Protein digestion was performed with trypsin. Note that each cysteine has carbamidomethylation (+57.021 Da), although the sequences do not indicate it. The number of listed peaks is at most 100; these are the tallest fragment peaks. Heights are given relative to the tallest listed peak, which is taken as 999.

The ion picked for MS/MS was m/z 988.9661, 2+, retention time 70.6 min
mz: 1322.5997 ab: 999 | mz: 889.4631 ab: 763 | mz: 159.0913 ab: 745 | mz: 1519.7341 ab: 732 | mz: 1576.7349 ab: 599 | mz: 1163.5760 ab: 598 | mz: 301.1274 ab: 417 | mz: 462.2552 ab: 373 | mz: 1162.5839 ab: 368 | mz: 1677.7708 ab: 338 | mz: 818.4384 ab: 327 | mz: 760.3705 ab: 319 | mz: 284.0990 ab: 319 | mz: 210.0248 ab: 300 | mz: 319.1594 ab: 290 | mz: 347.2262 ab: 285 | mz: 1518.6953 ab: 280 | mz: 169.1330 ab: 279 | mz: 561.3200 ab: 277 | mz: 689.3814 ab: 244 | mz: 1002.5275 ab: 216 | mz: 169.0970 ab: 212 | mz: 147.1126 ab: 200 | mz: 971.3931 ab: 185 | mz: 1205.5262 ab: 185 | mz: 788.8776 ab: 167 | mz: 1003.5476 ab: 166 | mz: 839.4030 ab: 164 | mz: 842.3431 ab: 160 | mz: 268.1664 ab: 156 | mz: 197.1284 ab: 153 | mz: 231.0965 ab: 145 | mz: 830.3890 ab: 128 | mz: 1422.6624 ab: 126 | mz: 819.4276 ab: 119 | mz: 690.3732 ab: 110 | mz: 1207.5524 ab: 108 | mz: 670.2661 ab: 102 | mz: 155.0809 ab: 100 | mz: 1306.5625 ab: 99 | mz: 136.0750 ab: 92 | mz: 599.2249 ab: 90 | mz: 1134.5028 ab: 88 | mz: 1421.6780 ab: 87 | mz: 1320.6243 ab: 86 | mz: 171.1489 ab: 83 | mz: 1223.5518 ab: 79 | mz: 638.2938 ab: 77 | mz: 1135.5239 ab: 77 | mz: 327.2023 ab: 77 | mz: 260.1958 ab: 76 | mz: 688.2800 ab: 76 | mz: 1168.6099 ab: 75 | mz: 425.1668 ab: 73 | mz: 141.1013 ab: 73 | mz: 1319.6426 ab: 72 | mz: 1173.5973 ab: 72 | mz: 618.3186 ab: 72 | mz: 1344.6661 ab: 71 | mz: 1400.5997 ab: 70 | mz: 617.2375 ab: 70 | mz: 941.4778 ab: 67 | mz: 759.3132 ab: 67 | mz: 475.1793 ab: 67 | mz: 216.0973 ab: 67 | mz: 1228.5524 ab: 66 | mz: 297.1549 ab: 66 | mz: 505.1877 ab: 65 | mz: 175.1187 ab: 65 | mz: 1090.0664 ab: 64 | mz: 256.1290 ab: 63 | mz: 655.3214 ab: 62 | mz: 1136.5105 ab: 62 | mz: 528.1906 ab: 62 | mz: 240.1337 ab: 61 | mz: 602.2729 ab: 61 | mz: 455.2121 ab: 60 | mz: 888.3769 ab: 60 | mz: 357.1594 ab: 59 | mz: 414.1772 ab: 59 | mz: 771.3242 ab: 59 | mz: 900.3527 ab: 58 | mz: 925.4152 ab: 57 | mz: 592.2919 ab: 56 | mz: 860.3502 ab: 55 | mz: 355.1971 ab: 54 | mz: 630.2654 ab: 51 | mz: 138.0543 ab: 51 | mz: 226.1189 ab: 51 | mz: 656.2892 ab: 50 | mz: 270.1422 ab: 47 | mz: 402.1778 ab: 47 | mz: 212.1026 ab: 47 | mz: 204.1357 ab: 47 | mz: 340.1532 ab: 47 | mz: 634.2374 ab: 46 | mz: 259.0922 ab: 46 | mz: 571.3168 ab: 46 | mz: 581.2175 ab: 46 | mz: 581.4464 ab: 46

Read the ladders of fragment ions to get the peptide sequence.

The precursor m/z of 988.9661 at charge 2+ translates to a neutral mass of 1975.918 Da.

Reading the y ions from the C-terminus, with water plus a proton (19.018) as the start:
y1 147.1126: +128.0948 = K
y2 260.1958: +113.0832 = L/I
y3 347.2262: +87.0304 = S
y4 462.2552: +115.0290 = D
y5 561.3200: +99.0648 = V
y6 689.3814: +128.0614 = Q
y7 818.4384: +129.0570 = E
y8 889.4631: +71.0247 = A
y9 1002.5275: +113.0644 = L/I
y11 1322.5997: +320.0722 = possibly C(+57.02) + C(+57.02)
y12 1421.6780: +99.0783 = V
The whole peptide (MH+) lies 555.25 above the last y ion, matching an unread stretch

b series, read from the N-terminus, starting from a proton (1.007):
b2 301.1274: +300.1201 = possibly H + Y, or N + W (order not shown)
b3 402.1778: +101.0504 = T
b ion 655.3214: +253.1436 = possibly P + R (order not shown)

The complement of y 1421.6780 lies 154.08 from b 402.1778: possibly G + P (order not shown)

Partial sequence: <300.1201>T<154.08>V<320.0722>LAEQVDSLK. Each L may be isoleucine.

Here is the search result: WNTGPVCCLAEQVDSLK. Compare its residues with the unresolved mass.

- WN: calculated 300.122, observed 300.1201
- GP: calculated 154.074, observed 154.08
- C[Carbamidomethyl]C[Carbamidomethyl]: calculated 320.061, observed 320.0722
Calculated mass 1975.913 Da; observed 1975.918 Da.

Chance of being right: 99%
Explained peaks:
* 147.1126 = y1
* 260.1958 = y2
* 347.2262 = y3
* 462.2552 = y4
* 561.3200 = y5
* 689.3814 = y6
* 818.4384 = y7
* 889.4631 = y8
* 1002.5275 = y9
* 1162.5839 = y10
* 1322.5997 = y11
* 1421.6780 = y12
* 301.1274 = b2
* 402.1778 = b3
* 655.3214 = b6
* 830.3890 = y15-NH3++
* 284.0990 = b2-NH3
* 638.2938 = b6-NH3
* 256.1290 = internal TGP
* 355.1971 = internal TGPV
* 357.1594 = internal PVC
* 414.1772 = internal GPVC
* 505.1877 = internal CCLA
* 159.0913 = immonium W